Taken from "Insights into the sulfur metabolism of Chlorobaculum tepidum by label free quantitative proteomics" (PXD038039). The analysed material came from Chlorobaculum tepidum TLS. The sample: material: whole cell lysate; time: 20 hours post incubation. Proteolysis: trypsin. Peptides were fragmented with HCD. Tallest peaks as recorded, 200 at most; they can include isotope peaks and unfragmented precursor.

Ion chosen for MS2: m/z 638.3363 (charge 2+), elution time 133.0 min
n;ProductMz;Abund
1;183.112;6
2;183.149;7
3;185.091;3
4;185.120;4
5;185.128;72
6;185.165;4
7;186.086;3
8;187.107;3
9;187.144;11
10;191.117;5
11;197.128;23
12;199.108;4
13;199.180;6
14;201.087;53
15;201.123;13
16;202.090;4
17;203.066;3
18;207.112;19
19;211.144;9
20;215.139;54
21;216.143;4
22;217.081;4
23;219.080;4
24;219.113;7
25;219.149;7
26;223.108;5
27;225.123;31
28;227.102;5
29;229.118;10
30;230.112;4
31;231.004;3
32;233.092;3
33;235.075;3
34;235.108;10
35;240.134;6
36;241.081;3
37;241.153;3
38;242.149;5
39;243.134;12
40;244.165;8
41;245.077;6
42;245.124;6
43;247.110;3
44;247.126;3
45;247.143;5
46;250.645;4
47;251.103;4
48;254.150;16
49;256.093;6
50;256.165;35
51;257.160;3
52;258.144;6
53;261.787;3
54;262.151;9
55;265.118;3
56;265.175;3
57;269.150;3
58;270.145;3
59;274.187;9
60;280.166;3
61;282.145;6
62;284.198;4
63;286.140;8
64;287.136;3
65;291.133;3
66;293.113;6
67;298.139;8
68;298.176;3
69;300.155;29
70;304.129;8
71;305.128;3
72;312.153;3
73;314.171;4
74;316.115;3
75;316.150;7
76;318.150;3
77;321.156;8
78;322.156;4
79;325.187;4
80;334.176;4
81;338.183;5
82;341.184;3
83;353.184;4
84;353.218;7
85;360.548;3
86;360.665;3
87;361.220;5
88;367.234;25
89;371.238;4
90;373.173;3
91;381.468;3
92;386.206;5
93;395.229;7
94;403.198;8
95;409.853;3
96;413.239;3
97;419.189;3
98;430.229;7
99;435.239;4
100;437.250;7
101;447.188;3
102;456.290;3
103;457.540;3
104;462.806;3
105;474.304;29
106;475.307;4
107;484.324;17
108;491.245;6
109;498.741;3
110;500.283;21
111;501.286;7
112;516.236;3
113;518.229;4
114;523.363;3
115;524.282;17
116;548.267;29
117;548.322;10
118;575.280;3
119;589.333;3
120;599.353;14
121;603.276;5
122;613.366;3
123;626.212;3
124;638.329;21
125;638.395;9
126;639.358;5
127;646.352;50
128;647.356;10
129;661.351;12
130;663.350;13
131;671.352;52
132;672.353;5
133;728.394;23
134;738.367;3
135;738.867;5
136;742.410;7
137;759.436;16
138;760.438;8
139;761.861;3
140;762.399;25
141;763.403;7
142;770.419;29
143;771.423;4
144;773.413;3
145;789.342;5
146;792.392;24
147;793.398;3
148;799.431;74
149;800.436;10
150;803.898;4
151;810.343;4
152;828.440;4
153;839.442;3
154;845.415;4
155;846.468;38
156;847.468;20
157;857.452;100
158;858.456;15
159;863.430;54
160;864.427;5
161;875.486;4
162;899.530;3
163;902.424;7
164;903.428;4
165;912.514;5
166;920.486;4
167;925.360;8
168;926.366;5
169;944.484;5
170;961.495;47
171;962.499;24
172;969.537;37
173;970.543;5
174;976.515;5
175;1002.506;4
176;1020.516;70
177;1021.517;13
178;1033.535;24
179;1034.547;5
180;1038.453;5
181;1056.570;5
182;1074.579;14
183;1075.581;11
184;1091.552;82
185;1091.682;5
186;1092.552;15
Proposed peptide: ALAYSVFSVYR (0.90)
Theoretical neutral mass: 1274.6659 Da | Mass error: -6.2 ppm | Bond coverage: 8 of 10 | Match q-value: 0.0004 | Protein match: Peptidase, M16 family (CT1548, Q8KC77) | Order not shown by the fragments: A1-L2, Y10-R11
Peak annotations: 338.183 [y2]; 437.250 [y3]; 524.282 [y4]; 671.352 [y5]; 770.419 [y6]; 857.452 [y7]; 1020.516 [y8]; 1091.552 [y9]; 185.128 [b2]; 256.165 [b3]; 321.156 [y2-NH3]; 1002.506 [y8-H2O]; 920.486 [b9-H2O]; 334.176 [internal SVF]; 672.353 [y5 iso1]; 771.423 [y6 iso1]; 858.456 [y7 iso1]; 1021.517 [y8 iso1]; 1092.552 [y9 iso1]
Likely co-fragmented peptide: ELGIAEDILM[Oxidation]R/2 at m/z 638.33, with 243.134 [b2]; 300.155 [b3]; 322.156 [y2]; 413.239 [b4]; 435.239 [y3]; 548.322 [y4]; 663.350 [y5]; 792.392 [y6]; 863.430 [y7]; 976.515 [y8]; 1033.535 [y9]